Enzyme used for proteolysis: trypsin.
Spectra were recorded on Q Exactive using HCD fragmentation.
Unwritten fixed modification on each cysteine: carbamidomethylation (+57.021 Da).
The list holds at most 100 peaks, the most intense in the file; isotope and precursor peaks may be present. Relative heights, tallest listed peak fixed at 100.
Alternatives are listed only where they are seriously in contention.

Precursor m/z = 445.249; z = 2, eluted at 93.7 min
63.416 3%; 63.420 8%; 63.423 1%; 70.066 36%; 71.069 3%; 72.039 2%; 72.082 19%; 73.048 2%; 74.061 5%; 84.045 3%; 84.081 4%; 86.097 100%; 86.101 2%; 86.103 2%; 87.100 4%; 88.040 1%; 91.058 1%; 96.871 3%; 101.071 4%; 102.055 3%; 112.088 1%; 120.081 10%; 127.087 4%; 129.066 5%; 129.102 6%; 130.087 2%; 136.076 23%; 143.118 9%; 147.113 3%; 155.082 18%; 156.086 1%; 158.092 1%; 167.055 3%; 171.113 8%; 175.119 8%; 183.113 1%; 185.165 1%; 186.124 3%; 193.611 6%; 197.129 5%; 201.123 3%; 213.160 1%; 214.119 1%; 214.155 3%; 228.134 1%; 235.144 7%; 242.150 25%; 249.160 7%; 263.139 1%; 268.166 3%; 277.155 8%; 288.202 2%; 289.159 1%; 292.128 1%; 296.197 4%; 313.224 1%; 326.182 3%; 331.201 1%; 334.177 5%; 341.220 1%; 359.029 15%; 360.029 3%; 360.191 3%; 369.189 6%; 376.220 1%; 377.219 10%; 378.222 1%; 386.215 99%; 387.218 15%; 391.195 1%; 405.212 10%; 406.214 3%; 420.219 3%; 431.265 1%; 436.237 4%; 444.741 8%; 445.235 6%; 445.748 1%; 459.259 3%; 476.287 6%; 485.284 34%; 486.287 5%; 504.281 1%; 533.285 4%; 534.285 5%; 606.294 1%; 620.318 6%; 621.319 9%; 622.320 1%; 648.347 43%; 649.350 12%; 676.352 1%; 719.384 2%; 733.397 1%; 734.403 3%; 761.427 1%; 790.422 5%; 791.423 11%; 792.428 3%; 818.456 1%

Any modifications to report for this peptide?
The answer is no.

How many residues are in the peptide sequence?
It has 9 residues.

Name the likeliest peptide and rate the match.
AGLYVPGGR (confident)

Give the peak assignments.
- y(1), 175.12
- y(3), 289.16
- y(4), 386.22
- y(4) 2+, 193.61
- y(5), 485.28
- y(6), 648.35
- y(7), 761.43
- y(8), 818.46
- b(2), 129.07
- b(3), 242.15
- b(4), 405.21
- b(5), 504.28
- y(1)-NH3, 158.09
- y(4)-NH3, 369.19
- a(2), 101.07
- a(3), 214.16
- a(4), 377.22
- a(5), 476.29
- PG-CO internal, 127.09
- GL-CO internal, 143.12
- PG internal, 155.08
- GL internal, 171.11
- VP internal, 197.13
- YV-CO internal, 235.14
- LY-CO internal, 249.16
- YV internal, 263.14
- LY internal, 277.16
- GLY internal, 334.18
- YVP internal, 360.19
- Imm-P, 70.07
- Imm-V, 72.08
- Imm-L/I, 86.10
- Imm-R-NH3, 112.09
- Imm-Y, 136.08
- Imm-P isotope, 71.07
- Imm-L/I isotope, 87.10
- PG internal isotope, 156.09
- a(4) isotope, 378.22
- y(4) isotope, 387.22
- b(4) isotope, 406.21
- y(5) isotope, 486.29
- y(6) isotope, 649.35